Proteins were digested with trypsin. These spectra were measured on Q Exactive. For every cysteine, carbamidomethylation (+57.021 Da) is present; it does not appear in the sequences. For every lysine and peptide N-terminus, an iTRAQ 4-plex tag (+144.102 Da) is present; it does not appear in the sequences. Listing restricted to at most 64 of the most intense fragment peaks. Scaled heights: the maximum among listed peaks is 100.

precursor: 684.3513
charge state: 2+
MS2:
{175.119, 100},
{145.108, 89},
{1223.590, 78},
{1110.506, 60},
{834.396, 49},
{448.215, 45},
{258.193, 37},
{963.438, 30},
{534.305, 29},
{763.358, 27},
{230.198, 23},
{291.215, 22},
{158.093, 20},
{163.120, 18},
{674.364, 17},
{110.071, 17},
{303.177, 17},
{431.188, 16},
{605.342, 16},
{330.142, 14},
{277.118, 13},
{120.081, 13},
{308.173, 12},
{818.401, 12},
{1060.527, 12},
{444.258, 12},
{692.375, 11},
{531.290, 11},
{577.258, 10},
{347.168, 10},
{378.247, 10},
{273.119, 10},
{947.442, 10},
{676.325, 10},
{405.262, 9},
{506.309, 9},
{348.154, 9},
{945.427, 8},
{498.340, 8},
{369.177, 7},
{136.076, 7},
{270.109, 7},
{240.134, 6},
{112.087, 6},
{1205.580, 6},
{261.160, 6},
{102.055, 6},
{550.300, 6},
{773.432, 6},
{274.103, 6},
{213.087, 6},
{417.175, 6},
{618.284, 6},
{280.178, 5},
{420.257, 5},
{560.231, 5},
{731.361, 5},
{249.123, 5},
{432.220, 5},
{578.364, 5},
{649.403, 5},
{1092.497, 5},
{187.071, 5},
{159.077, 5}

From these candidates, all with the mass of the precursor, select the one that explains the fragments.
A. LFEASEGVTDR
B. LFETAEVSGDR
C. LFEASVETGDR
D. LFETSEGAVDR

Answer: C

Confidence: 0.99
Fragment ions: 175.119 = y1, 347.168 = y3, 448.215 = y4, 577.258 = y5, 676.325 = y6, 763.358 = y7, 834.396 = y8, 963.438 = y9, 1110.506 = y10, 258.193 = b1, 405.262 = b2, 534.305 = b3, 605.342 = b4, 692.375 = b5, 158.093 = y1-NH3, 273.119 = y2-NH3, 330.142 = y3-NH3, 431.188 = y4-NH3, 560.231 = y5-NH3, 945.427 = y9-H2O, 1092.497 = y10-H2O, 674.364 = b5-H2O, 773.432 = b6-H2O, 230.198 = a1, 506.309 = a3, 159.077 = internal AS, 249.123 = internal FE-CO, 274.103 = internal TGD, 277.118 = internal FE, 348.154 = internal FEA, 102.055 = imm(E), 112.087 = imm(R-NH3), 120.081 = imm(F), 145.108 = whole tag